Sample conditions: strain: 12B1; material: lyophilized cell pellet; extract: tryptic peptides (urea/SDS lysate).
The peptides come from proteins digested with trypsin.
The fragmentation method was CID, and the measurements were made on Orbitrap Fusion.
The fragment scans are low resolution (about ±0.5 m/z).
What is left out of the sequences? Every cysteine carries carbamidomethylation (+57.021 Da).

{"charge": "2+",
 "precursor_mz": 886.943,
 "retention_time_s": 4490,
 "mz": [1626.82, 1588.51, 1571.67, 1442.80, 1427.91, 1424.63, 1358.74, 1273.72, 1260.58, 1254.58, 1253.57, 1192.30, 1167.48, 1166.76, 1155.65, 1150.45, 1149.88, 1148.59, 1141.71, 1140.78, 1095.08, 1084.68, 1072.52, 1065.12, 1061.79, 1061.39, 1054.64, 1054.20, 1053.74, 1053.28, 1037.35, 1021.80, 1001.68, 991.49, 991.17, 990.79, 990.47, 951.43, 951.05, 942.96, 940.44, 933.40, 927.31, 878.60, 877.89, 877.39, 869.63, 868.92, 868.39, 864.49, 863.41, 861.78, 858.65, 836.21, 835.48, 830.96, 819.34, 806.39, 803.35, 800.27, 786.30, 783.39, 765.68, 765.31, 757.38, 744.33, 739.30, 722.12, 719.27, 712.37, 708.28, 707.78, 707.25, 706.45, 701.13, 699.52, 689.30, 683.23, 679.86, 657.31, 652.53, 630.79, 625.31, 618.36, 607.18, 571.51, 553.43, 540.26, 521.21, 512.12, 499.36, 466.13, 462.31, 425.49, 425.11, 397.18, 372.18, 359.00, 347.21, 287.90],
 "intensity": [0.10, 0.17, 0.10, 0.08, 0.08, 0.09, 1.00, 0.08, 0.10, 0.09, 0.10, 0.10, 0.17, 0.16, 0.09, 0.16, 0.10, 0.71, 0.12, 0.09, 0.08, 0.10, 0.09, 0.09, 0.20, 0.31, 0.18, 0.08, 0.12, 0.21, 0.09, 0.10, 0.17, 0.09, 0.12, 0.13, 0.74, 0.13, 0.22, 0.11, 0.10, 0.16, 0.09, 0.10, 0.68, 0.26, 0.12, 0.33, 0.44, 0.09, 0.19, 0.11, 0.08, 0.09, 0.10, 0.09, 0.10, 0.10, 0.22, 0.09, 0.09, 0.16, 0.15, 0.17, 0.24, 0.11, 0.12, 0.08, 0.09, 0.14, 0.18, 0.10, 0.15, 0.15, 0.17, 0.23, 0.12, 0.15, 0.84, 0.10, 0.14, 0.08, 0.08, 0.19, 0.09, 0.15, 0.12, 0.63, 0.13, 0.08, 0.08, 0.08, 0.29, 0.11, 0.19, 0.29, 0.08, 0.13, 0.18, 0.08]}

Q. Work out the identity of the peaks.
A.
397.18  b4-H2O
499.36  y5-H2O
512.12  b5
618.36  y6
625.31  b6
679.86  y14 2+
689.30  y7
712.37  b7
783.39  b8
877.89  p-H2O 2+
933.40  y9
990.47  y10
1061.39  y11
1084.68  b11
1148.59  y12
1155.65  b12
1358.74  y14
1424.63  b15-H2O
1442.80  b15
1626.82  b17

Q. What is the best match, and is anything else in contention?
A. ALTEPLSAGDEATDAAIK - 0.99

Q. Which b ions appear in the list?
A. b5, b6, b7, b8, b11, b12, b15 and b17.